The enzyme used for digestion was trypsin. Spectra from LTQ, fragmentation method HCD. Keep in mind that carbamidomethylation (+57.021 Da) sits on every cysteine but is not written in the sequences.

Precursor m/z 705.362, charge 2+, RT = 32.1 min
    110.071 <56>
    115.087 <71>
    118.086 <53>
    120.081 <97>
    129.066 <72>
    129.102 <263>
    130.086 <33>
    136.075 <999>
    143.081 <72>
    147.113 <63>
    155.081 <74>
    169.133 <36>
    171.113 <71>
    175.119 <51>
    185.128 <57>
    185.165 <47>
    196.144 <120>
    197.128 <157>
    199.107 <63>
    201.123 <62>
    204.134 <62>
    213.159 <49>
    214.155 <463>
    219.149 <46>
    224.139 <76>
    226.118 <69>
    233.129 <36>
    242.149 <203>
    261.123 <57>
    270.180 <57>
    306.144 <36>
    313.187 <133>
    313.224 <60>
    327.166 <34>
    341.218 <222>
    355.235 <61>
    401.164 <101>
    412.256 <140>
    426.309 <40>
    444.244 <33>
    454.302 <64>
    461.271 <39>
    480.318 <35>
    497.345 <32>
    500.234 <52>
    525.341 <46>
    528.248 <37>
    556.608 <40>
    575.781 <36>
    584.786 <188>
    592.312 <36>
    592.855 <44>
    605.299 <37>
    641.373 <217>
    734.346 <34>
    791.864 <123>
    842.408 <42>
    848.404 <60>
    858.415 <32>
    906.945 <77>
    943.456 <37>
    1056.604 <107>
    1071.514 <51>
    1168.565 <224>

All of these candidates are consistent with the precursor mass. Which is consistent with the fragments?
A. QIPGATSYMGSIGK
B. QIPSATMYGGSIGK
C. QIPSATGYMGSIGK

A, QIPGATSYMGSIGK. For the b and y ions, the match counts are 10 for A, 7 for B and 8 for C.

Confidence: 0.99
Peak labels:
147.113  y1
204.134  y2
461.271  y5
592.312  y6
842.408  y8
943.456  y9
1071.514  y11
1168.565  y12
584.786  y12(2+)
242.149  b2
129.102  y1-H2O
130.086  y1-NH3
444.244  y5-NH3
575.781  y12-H2O(2+)
224.139  b2-H2O
214.155  a2
129.066  internal GA
155.081  internal PG
171.113  internal IG
201.123  internal SI
226.118  internal PGA
327.166  internal PGAT
136.075  imm(Y)